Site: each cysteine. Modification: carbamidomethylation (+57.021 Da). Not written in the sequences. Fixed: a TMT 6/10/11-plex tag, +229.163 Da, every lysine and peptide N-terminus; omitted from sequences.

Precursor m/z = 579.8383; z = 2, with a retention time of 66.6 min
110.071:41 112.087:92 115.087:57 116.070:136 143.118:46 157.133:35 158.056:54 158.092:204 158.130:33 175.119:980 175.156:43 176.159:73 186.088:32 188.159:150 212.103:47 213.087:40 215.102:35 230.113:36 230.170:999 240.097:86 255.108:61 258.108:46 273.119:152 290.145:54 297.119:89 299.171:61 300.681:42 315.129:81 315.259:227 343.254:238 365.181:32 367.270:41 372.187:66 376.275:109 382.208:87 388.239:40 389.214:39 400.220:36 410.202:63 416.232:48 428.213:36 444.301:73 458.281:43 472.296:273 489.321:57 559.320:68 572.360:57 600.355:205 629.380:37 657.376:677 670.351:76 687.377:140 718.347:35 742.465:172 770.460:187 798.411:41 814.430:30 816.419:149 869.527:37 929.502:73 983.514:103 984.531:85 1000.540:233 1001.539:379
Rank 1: IEQGIVDR (99%)
Elemental formula: C47[13C]4H88N13[15N]O16
Intensity explained: 71%
Backbone bonds with an ion: 7 of 7
Organism: Homo sapiens
Residues the ladder does not order: none
Fragment assignments: 230.170 whole tag; 175.119 y1; 657.376 b4; 472.296 b2; 343.254 b1; 315.259 a1; 600.355 b3; 158.092 y1-NH3; 770.460 b5; 742.465 a5; 273.119 y2-NH3; 816.419 y7; 687.377 y6; 112.087 immonium R-NH3; 297.119 internal EQG-H2O; 240.097 internal EQ-H2O; 315.129 internal EQG; 670.351 y6-NH3; 444.301 a2; 559.320 y5; 372.187 y3-NH3; 299.171 internal QGI; 572.360 a3; 290.145 y2; 258.108 internal EQ; 798.411 y7-H2O; 389.214 y3; 629.380 a4; 869.527 b6; 428.213 internal EQGI; 230.113 internal EQ-CO; 215.102 internal VD; 186.088 internal QG

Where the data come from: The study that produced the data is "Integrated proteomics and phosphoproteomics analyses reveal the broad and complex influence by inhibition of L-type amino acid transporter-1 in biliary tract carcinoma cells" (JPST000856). Organism: Homo sapiens. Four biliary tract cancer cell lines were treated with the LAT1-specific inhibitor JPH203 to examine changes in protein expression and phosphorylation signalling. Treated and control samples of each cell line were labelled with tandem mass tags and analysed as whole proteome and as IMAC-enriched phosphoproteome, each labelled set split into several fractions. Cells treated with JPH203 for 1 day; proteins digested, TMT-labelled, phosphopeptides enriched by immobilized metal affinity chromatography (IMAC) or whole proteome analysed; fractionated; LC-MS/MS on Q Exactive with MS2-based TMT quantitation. Sample details: strain: KKU-213; material: biliary tract cancer cells; extract: whole proteome. Enzymatic digestion was performed using trypsin. The spectra were recorded on Q Exactive.